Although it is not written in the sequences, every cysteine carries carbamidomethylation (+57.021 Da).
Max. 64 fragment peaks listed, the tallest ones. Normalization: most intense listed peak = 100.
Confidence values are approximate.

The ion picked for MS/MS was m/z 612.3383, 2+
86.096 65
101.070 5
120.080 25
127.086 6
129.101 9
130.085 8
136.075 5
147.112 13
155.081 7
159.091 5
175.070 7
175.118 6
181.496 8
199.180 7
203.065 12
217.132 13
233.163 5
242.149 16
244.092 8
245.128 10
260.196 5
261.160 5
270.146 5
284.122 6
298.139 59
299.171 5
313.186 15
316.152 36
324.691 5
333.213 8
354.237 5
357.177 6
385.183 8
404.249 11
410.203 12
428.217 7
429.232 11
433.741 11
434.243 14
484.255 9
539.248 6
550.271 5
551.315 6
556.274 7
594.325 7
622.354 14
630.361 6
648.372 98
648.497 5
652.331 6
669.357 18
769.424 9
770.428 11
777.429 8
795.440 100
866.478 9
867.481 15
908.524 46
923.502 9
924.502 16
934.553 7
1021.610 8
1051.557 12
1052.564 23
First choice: DSLLFPFASVK
Confidence: very high, 99%
Mass error: +1.9 ppm | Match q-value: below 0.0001 | Species: Toxoplasma gondii | Residues whose order the peaks leave open: D1-S2, S9-V10
Assignments:
86.096 65 L/I immonium
101.070 5 unknown
120.080 25 F immonium
127.086 6 unknown
129.101 9 y1-H2O
130.085 8 y1-NH3
136.075 5 unknown
147.112 13 y1
155.081 7 unknown
159.091 5 unknown
175.070 7 a2
175.118 6 unknown
181.496 8 unknown
199.180 7 unknown
203.065 12 b2
217.132 13 internal FP-CO
233.163 5 internal LF-CO
242.149 16 unknown
244.092 8 unknown
245.128 10 internal FP
260.196 5 unknown
261.160 5 internal LF
270.146 5 unknown
284.122 6 unknown
298.139 59 b3-H2O
299.171 5 unknown
313.186 15 unknown
316.152 36 b3
324.691 5 y6 2+
333.213 8 y3
354.237 5 unknown
357.177 6 unknown
385.183 8 unknown
404.249 11 y4
410.203 12 unknown
428.217 7 unknown
429.232 11 b4
433.741 11 unknown
434.243 14 unknown
484.255 9 unknown
539.248 6 unknown
550.271 5 unknown
551.315 6 y5
556.274 7 unknown
594.325 7 unknown
622.354 14 unknown
630.361 6 y6-H2O
648.372 98 y6
648.497 5 unknown
652.331 6 unknown
669.357 18 unknown
769.424 9 unknown
770.428 11 unknown
777.429 8 y7-H2O
795.440 100 y7
866.478 9 unknown
867.481 15 unknown
908.524 46 y8
923.502 9 unknown
924.502 16 unknown
934.553 7 unknown
1021.610 8 y9
1051.557 12 unknown
1052.564 23 unknown

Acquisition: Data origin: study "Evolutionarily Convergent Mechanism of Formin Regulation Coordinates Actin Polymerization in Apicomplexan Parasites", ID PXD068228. organism=Toxoplasma gondii ME49. Recorded for this sample: strain: ME49; extract: in-gel tryptic digest. Digestion: trypsin. The mass spectrometer used for acquisition was Orbitrap Eclipse.